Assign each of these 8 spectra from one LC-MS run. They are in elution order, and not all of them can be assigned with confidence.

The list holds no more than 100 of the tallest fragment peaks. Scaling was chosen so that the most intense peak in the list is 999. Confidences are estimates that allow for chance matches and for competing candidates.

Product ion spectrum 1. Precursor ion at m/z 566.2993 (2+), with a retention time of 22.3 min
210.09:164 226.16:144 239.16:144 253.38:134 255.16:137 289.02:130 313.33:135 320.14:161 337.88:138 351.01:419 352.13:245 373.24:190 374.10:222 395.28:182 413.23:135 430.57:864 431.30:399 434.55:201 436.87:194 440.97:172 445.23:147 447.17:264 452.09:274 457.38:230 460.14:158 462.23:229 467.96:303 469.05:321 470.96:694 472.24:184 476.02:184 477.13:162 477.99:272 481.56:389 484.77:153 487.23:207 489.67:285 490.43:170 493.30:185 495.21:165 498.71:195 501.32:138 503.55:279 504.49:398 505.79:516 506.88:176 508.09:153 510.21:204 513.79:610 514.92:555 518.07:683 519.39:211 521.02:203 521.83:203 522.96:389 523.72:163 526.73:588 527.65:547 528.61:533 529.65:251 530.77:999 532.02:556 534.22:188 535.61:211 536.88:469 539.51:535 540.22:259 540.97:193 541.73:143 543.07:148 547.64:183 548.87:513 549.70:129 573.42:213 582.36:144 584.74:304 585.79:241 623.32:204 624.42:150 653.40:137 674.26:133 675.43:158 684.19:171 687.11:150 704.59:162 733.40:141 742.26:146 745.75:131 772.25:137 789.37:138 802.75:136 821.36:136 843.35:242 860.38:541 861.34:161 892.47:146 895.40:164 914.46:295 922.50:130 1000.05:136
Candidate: GTLDADKAAAAK (favoured, 70%)
Peak identities: 289.02 -> y3, 431.30 -> y5, 674.26 -> y7, 772.25 -> b8, 843.35 -> b9, 860.38 -> y9, 861.34 -> y9 M+1, 914.46 -> b10

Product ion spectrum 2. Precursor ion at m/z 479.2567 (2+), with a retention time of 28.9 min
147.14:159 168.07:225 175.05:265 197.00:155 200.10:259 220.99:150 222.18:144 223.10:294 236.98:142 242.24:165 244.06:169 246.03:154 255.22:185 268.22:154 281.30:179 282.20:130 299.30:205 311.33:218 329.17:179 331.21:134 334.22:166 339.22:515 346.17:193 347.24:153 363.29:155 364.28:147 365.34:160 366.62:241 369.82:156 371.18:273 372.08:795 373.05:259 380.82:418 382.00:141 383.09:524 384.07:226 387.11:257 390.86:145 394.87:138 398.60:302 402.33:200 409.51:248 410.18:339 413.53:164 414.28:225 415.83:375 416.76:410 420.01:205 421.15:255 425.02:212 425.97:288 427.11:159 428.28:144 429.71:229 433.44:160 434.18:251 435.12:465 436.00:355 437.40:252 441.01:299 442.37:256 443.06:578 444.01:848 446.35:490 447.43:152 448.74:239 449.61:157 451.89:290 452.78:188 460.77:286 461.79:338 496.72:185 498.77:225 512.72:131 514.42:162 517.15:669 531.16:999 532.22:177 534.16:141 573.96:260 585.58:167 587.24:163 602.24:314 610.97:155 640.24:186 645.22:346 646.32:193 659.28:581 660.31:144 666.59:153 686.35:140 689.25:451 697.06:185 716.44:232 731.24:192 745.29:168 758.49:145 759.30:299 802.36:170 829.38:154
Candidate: QGLGAGEVAR (probable, 85%)
Elemental formula: C39H68N14O14
Protein match: Phosphatidylglycerol lysyltransferase (PP_1202, Q88NK5)
Residues: 142-151
Peak identities: 168.07 -> b2-H2O, 175.05 -> y1, 246.03 -> y2, 299.30 -> b3, 531.16 -> y5, 532.22 -> y5 M+1, 602.24 -> y6, 659.28 -> y7, 660.31 -> y7 M+1, 829.38 -> y9

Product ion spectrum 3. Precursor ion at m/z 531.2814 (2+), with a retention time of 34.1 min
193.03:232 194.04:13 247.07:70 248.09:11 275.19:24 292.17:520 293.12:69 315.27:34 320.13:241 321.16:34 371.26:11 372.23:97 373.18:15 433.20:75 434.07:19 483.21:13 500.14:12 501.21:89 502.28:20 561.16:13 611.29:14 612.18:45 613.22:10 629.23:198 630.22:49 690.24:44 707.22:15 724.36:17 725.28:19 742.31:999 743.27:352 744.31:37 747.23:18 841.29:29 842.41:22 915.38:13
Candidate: no peptide assigned

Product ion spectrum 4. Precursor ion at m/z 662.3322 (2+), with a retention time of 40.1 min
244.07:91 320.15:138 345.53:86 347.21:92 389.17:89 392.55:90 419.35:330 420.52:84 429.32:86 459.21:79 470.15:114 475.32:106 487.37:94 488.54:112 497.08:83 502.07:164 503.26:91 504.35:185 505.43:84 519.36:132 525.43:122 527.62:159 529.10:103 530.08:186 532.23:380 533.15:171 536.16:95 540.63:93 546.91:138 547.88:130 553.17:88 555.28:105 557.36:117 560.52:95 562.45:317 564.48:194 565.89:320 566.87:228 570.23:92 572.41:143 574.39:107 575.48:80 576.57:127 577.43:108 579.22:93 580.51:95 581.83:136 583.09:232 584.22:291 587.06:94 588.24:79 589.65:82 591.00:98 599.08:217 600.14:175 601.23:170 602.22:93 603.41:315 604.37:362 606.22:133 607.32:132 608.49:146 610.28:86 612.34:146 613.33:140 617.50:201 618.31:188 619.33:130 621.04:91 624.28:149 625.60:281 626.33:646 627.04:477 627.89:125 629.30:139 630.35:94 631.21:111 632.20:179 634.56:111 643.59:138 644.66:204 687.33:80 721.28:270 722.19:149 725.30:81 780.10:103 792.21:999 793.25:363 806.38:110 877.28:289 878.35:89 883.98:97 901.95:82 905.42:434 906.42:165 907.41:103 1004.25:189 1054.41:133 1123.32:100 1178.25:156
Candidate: VTFVGNYNANPK (uncertain, 55%)
Peak identities: 244.07 -> y2, 320.15 -> a3, 419.35 -> a4, 429.32 -> y4 or b4-H2O, 504.35 -> b5, 505.43 -> b5 M+1, 562.45 -> y10++, 877.28 -> y8 or b8-H2O

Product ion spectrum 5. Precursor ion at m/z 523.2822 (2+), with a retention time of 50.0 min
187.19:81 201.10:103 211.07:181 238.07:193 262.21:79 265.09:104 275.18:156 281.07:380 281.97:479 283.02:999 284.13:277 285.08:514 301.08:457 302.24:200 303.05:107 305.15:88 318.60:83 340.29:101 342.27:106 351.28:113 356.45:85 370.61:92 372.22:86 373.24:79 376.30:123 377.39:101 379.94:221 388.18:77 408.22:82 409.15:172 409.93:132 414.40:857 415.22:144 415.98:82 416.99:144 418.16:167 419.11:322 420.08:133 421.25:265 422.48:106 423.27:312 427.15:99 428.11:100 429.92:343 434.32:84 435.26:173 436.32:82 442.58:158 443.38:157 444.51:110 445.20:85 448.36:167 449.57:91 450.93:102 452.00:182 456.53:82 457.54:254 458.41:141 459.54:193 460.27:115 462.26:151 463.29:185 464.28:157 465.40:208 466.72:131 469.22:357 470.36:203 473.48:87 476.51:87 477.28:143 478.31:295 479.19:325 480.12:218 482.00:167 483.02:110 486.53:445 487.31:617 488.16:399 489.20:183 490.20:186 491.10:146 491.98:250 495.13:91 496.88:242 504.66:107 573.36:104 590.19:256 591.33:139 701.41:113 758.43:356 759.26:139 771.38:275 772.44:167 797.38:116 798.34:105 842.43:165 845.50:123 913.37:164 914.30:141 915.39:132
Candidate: not identified

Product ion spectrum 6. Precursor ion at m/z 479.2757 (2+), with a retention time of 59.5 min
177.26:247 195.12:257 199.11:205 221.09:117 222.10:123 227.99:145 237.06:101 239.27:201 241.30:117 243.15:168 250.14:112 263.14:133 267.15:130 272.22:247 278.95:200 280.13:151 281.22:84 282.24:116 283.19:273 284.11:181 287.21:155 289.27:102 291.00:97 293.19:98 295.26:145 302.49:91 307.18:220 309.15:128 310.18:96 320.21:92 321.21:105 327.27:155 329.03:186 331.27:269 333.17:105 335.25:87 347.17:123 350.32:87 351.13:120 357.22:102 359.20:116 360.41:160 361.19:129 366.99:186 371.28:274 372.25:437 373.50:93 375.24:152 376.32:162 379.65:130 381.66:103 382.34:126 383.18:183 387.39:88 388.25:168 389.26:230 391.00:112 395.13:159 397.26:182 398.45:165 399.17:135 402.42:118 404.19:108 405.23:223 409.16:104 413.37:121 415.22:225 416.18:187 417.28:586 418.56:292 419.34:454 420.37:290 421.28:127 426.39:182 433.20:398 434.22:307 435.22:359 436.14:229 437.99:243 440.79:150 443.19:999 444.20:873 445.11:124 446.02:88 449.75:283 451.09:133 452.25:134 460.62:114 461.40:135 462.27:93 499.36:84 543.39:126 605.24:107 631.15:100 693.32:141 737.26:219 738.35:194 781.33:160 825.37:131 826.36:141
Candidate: unknown

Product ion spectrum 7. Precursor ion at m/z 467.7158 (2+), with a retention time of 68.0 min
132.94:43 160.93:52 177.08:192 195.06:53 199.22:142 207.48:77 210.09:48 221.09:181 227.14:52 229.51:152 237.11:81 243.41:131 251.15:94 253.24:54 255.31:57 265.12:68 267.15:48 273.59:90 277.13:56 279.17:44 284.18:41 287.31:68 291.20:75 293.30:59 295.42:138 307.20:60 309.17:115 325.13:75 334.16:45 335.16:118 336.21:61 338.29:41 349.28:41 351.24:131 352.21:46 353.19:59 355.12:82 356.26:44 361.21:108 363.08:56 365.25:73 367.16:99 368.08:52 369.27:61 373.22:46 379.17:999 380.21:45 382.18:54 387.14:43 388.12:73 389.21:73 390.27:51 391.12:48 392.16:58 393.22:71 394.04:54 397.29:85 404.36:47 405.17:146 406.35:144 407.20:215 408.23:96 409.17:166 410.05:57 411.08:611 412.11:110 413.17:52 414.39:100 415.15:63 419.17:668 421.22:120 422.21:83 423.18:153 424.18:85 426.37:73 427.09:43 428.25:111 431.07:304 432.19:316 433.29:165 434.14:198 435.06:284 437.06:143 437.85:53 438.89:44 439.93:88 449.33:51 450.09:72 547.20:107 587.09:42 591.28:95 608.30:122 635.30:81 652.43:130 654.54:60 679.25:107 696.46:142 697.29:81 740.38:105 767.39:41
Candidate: none found

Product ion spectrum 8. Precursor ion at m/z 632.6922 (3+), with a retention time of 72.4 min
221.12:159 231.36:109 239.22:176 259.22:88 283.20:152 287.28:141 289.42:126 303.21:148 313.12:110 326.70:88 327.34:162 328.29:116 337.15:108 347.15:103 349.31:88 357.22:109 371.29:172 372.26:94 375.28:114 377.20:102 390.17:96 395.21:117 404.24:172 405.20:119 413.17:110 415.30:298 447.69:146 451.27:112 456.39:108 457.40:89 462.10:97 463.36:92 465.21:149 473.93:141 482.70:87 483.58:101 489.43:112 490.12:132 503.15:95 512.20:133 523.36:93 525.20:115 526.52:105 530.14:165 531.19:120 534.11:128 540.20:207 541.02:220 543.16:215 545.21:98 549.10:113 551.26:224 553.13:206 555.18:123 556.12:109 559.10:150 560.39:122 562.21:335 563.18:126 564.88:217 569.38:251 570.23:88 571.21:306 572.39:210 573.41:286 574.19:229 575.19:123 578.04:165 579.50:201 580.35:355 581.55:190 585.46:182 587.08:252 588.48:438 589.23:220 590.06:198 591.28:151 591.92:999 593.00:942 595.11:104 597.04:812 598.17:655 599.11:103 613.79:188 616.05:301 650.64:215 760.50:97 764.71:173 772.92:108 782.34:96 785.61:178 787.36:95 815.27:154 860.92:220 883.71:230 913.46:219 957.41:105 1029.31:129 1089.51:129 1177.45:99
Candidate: unidentified

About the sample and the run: In terms of species, the sample is from Pseudomonas putida KT2440. The sample: strain: KT2440; material: PHA granules; medium: M63 nitrogen-limited minimal medium with 15 mM sodium octanoate; time: 24 hours; extract: glycerol gradient granule isolation. Enzyme used for proteolysis: trypsin. MS/MS on LTQ Orbitrap Velos, fragmentation by CID. The fragment scans are low resolution (about ±0.5 m/z).